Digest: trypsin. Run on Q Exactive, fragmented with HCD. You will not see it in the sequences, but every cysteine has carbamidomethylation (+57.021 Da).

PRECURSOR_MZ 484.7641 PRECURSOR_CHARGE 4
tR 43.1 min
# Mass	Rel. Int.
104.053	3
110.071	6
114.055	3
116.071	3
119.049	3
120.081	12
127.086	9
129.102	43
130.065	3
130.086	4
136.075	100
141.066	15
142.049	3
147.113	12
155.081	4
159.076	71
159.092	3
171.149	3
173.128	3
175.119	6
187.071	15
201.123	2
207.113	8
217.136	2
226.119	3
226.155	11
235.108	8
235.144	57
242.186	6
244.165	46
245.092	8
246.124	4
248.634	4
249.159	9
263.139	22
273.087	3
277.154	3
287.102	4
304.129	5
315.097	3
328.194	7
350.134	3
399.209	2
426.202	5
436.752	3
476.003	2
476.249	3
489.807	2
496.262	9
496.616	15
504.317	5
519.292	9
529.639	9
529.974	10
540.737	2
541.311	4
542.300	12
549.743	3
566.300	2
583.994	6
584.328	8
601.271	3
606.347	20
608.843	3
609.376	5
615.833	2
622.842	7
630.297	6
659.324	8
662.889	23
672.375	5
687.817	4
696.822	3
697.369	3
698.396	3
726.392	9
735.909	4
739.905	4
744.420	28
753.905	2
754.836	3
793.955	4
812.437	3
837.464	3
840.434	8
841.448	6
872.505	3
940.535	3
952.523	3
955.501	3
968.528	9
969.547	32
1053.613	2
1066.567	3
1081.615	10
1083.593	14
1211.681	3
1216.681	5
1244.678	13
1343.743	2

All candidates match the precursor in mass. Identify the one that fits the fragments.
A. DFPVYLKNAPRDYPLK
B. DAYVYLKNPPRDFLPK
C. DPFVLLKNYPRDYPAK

Option B.

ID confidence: confident, 99%
Peak assignments:
147.113	y1
244.165	y2
504.317	y4
872.505	y7
436.752	y7++
969.547	y8
1083.593	y9
542.300	y9++
1211.681	y10
606.347	y10++
662.889	y11++
744.420	y12++
496.616	y12+++
793.955	y13++
529.639	y13+++
583.994	y14+++
187.071	b2
350.134	b3
129.102	y1-H2O
130.086	y1-NH3
226.155	y2-H2O
952.523	y8-NH3
1066.567	y9-NH3
735.909	y12-NH3++
159.076	a2
207.113	internal-AY-CO
235.108	internal-AY
235.144	internal-YV-CO
242.186	internal-LK
249.159	internal-YL-CO
263.139	internal-YV
277.154	internal-YL
426.202	internal-YVY
519.292	internal-YLKN
726.392	internal-PPRDFL
120.081	immonium F
136.075	immonium Y
529.974	y13+++ iso1
584.328	y14+++ iso1